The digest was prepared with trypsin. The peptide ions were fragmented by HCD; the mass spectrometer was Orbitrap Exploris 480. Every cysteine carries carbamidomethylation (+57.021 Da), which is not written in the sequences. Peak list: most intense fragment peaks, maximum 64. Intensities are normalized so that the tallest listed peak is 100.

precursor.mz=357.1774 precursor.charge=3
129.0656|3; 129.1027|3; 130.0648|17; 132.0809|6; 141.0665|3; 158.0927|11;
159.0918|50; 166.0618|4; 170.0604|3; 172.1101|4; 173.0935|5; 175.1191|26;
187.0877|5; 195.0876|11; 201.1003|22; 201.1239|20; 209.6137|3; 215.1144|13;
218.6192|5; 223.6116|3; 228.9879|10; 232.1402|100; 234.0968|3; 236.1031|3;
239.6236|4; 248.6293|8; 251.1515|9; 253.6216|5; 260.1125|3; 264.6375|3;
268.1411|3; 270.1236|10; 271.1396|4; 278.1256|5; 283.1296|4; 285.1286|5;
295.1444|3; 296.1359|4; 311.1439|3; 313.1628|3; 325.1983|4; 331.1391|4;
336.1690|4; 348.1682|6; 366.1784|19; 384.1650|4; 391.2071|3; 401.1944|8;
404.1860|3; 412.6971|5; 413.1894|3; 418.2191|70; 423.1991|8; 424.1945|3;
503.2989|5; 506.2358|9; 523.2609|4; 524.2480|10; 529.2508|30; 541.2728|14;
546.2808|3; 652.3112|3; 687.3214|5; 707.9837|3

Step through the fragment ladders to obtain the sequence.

Neutral mass 1068.510 Da (precursor m/z 357.1774, 3+).

Stepping through the y ions from the C-terminus, beginning from water plus a proton (19.018):
y1 175.1191: +156.1013 = R
y2 232.1402: +57.0211 = G
y3 418.2191: +186.0789 = W
y4 546.2808: +128.0617 = Q
End of the y ladder to MH+: 523.24 = a gap, left open

The b ions, taken from the N-terminus, build up from a proton (1.007):
b ion 366.1784: +365.1711 = a gap, left open
b ion 423.1991: +57.0207 = G
b ion 524.2480: +101.0489 = T
b ion 652.3112: +128.0632 = Q
Remainder from the last b ion to MH+ minus water: 399.20 = a gap, left open

Together the steps give <gap 365.1711>GTQWGR, with each open stretch written as its mass.

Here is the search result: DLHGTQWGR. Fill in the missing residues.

DLH accounts for the 365.1711 gap (calc. 365.170).
The whole peptide comes to 1068.510 Da, against 1068.510 measured.

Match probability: 99%
Peak identities:
  175.12 y1
  232.14 y2
  418.22 y3
  209.61 y3 2+
  546.28 y4
  366.18 b3
  423.20 b4
  524.25 b5
  652.31 b6
  158.09 y1-NH3
  215.11 y2-NH3
  401.19 y3-NH3
  201.10 y3-NH3 2+
  529.25 y4-NH3
  687.32 y6-NH3
  412.70 y7-NH3 2+
  348.17 b3-H2O
  506.24 b5-H2O
  253.62 b5-H2O 2+
  201.12 a2
  195.09 internal HG
  251.15 internal LH
  278.13 internal HGT-H2O
  296.14 internal HGT
  424.19 internal HGTQ
  159.09 W immonium